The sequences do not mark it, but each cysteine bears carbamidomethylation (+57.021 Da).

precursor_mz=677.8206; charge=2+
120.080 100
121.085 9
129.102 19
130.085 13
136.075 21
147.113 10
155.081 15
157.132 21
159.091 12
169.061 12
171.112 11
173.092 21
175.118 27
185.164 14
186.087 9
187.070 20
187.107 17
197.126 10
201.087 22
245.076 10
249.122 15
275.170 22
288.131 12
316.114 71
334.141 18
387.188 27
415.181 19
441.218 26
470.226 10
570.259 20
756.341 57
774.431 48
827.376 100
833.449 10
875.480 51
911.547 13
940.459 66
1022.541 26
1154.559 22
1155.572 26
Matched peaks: 175.118 y_1 | 441.218 y_3 | 570.259 y_4 | 756.341 y_5 | 827.376 y_6 | 940.459 y_7 | 1154.559 y_9 | 201.087 b_2 | 316.114 b_3 | 415.181 b_4 | 173.092 a_2 | 387.188 a_4 | 245.076 int ED | 159.091 imm(W) | 1155.572 y_9 iso1
Top hit: AEDVLAWEHER, probability 99%
Calculated monoisotopic mass: 1353.6313 Da; Mass error: -3.5 ppm; Matched intensity: 50%; Bond coverage: 8 of 10; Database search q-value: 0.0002; Measured neutral mass: 1353.627 Da; Order not shown by the fragments: A1-E2, H9-E10

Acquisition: The sample comes from Homo sapiens. Sample conditions: material: retinal pigment epithelium, organelle-enriched fraction; clinical group: no AMD (Minnesota Grading System stage 1). The proteins underwent trypsin digestion. Data were collected on Orbitrap Fusion Lumos.